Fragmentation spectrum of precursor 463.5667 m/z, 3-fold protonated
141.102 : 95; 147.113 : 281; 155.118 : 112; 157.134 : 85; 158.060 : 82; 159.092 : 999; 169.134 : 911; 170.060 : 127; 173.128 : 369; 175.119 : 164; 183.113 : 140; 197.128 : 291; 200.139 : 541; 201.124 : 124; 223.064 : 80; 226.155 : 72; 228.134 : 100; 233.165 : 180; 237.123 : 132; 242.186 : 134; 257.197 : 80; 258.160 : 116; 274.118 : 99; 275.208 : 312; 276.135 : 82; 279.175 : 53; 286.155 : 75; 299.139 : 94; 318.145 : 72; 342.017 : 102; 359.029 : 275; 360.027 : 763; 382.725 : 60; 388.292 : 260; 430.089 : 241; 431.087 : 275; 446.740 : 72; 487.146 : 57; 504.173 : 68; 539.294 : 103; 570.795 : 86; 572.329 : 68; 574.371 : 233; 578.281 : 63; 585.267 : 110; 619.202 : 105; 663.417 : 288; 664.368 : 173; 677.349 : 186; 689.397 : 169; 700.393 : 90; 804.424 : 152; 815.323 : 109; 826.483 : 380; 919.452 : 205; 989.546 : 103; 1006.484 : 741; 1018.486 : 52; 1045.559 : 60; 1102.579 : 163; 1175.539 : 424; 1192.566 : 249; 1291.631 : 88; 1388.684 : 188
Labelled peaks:
147.113 → y(1)+ +K
275.208 → y(2)+ +K
388.292 → y(3)+ +L
574.371 → y(4)+ +W
689.397 → y(5)+ +D
804.424 → y(6)+ +D
919.452 → y(7)+ +D
1006.484 → y(8)+ +S
1192.566 → y(9)+ +W
1291.631 → y(10)+ +V
197.128 → b(2)+ +PV
585.267 → b(5)+ +WSD
815.323 → b(7)+ +DD
257.197 → y(2)-H2O+
279.175 → y(4)-NH3++
1175.539 → y(9)-NH3+
169.134 → a(2)+
1388.684 → precursor+
242.186 → internal LK
258.160 → internal VW-CO
274.118 → internal WS
286.155 → internal VW
504.173 → internal WSDD
159.092 → immonium W
Ranking:
1) PVWSDDDWLKK 99%
Modified residues: none
Theoretical neutral mass: 1387.6772 Da
Mass error: +0.8 ppm
Intensity explained: 50%
Bond coverage: 10 of 10
Species: Mus musculus

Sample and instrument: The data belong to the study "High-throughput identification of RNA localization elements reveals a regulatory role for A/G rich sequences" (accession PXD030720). Organism of origin: Mus musculus. Conditions of this sample: material: RNA pull-down eluate from differentiated neuronal cell lysate; extract: desthiobiotinylated RNA affinity purification. Protease used: trypsin. Measured on Q Exactive HF. Charge deconvolution was applied to those fragments whose charge was readable.